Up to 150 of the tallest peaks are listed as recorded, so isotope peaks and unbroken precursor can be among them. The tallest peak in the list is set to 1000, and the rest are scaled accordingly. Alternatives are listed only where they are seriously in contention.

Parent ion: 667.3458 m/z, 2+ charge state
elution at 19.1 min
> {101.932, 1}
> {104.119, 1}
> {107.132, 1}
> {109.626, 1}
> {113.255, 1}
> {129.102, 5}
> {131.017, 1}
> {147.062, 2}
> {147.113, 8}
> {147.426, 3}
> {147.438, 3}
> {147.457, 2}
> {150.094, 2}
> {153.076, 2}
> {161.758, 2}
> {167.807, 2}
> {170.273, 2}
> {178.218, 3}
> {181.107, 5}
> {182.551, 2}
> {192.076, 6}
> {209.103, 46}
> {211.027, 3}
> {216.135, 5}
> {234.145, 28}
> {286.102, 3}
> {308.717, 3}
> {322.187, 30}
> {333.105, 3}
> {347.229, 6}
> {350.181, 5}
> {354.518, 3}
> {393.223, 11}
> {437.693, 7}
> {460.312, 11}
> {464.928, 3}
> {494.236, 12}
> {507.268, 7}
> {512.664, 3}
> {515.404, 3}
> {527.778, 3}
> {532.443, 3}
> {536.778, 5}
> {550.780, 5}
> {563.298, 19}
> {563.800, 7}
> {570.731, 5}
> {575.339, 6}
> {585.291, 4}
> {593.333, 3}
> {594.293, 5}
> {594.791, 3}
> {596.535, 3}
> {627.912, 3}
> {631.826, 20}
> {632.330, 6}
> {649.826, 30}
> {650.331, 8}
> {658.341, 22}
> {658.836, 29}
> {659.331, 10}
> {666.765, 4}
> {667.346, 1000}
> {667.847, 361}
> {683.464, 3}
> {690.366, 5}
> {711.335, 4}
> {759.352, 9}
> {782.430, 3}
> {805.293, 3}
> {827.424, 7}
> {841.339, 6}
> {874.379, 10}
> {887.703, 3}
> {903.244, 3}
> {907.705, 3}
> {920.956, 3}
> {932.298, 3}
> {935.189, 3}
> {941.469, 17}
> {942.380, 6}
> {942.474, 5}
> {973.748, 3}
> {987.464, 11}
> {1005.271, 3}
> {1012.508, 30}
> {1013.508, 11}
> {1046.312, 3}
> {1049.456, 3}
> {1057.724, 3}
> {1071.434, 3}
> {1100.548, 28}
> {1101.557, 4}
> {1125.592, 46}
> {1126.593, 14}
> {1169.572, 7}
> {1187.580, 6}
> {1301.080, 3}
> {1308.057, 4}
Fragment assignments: 147.113 y1 | 234.145 y2 | 347.229 y3 | 460.312 y4 | 575.339 y5 | 690.366 y6 | 827.424 y7 | 941.469 y8 | 1012.508 y9 | 1125.592 y10 | 563.298 y10^2+ | 631.826 y11^2+ | 209.103 b2 | 322.187 b3 | 393.223 b4 | 507.268 b5 | 759.352 b7 | 874.379 b8 | 437.693 b8^2+ | 987.464 b9 | 494.236 b9^2+ | 1100.548 b10 | 550.780 b10^2+ | 1187.580 b11 | 594.293 b11^2+ | 129.102 y1-H2O | 216.135 y2-H2O | 1169.572 b11-H2O | 585.291 b11-H2O^2+ | 181.107 a2 | 658.341 p-H2O^2+ | 658.836 p-NH3^2+ | 667.346 p^2+ | 563.800 y10^2+ isotope | 594.791 b11^2+ isotope | 632.330 y11^2+ isotope | 659.331 p-NH3^2+ isotope | 667.847 p^2+ isotope | 942.474 y8 isotope | 1013.508 y9 isotope | 1101.557 b10 isotope | 1126.593 y10 isotope
Best hit: AHLANHDDLISK
Reliability: 0.99
Modifications: none
Molecular formula: C57H92N18O19
Theoretical neutral mass: 1332.6786 Da
Share of listed intensity explained: 90%
Cleavages seen: 11 of 11
Precursor neutral mass: 1332.677 Da
Order not shown by the fragments: none

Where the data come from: Sample details: run type: standard. Peptides were fragmented with HCD. The peptides are synthetic standards.